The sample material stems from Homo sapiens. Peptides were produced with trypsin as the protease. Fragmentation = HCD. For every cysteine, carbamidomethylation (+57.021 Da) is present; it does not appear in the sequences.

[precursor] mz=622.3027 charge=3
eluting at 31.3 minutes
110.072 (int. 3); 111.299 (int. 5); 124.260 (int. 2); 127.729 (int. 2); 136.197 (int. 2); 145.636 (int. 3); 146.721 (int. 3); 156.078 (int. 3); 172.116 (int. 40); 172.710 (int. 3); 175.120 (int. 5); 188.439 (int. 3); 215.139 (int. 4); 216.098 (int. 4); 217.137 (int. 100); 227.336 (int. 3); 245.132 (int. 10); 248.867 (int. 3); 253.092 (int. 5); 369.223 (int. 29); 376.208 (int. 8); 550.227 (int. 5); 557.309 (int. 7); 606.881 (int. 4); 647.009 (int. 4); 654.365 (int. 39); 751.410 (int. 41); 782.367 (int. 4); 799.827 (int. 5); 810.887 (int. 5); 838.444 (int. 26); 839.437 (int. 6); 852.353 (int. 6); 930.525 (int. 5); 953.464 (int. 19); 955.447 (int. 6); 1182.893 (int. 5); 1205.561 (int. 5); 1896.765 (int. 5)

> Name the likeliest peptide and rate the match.
MITNSLN[+0.9840]HDSPPSTPPR, probability 0.90; else MITN[+0.9840]SLNHDSPPSTPPR, probability 0.10
Positional isomers that this scan does not fully resolve.

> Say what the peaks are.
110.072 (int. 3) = imm. H; 111.299 (int. 5) = n/a; 124.260 (int. 2) = n/a; 127.729 (int. 2) = n/a; 136.197 (int. 2) = n/a; 145.636 (int. 3) = n/a; 146.721 (int. 3) = n/a; 156.078 (int. 3) = n/a; 172.116 (int. 40) = n/a; 172.710 (int. 3) = n/a; 175.120 (int. 5) = y1; 188.439 (int. 3) = n/a; 215.139 (int. 4) = IT internal; 216.098 (int. 4) = TN internal; 217.137 (int. 100) = a2; 227.336 (int. 3) = n/a; 245.132 (int. 10) = b2; 248.867 (int. 3) = n/a; 253.092 (int. 5) = N[+0.9840]H internal; 369.223 (int. 29) = y3; 376.208 (int. 8) = y7++; 550.227 (int. 5) = n/a; 557.309 (int. 7) = y5; 606.881 (int. 4) = n/a; 647.009 (int. 4) = n/a; 654.365 (int. 39) = y6; 751.410 (int. 41) = y7; 782.367 (int. 4) = n/a; 799.827 (int. 5) = n/a; 810.887 (int. 5) = y15++; 838.444 (int. 26) = y8; 839.437 (int. 6) = n/a; 852.353 (int. 6) = n/a; 930.525 (int. 5) = n/a; 953.464 (int. 19) = y9; 955.447 (int. 6) = n/a; 1182.893 (int. 5) = n/a; 1205.561 (int. 5) = y11; 1896.765 (int. 5) = n/a